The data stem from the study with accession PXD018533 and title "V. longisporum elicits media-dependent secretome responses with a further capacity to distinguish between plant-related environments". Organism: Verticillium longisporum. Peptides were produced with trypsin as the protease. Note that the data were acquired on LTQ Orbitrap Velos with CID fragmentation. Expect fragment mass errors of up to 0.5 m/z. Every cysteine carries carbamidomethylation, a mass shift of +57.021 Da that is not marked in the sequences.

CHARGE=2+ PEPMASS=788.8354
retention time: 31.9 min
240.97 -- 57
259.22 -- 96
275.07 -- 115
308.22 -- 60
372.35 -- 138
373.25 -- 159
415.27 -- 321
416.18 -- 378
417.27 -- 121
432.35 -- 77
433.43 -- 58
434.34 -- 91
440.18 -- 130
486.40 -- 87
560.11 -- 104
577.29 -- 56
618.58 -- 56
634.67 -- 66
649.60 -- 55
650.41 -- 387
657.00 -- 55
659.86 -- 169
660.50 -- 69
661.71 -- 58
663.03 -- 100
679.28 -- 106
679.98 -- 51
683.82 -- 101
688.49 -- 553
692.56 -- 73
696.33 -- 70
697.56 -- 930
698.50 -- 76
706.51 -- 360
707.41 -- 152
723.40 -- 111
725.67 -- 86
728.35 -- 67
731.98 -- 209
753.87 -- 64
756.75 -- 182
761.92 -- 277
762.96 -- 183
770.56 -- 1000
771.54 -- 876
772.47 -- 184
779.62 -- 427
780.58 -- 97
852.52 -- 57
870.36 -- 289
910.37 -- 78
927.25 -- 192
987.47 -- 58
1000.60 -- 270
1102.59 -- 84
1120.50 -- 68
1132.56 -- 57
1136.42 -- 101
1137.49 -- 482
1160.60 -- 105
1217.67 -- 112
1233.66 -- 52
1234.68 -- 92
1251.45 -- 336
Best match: NSGTGCGHVGPINCF
Posterior probability: 99%
Formula: C64H97N21O22S2
Theoretical neutral mass: 1575.6558 Da
Mass error: +0.3 ppm
Intensity explained: 40%
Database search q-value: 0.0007
Specificity: one end was not made by the enzyme
Peaks accounted for: {"b3-H2O": 240.97, "b3": 259.22, "y2-H2O": 308.22, "y3": 440.18, "b6-NH3": 560.11, "b6": 577.29, "y5": 650.41, "y12++": 659.86, "y13++": 688.49, "b14++": 706.51, "y14++": 731.98, "prec-H2O++": 779.62, "b9-H2O": 852.52, "b9": 870.36, "b10-NH3": 910.37, "b10": 927.25, "y9": 1000.60, "b12-NH3": 1120.50, "b12": 1137.49, "y10": 1160.60, "y11": 1217.67, "b13-H2O": 1233.66, "b13-NH3": 1234.68, "b13": 1251.45}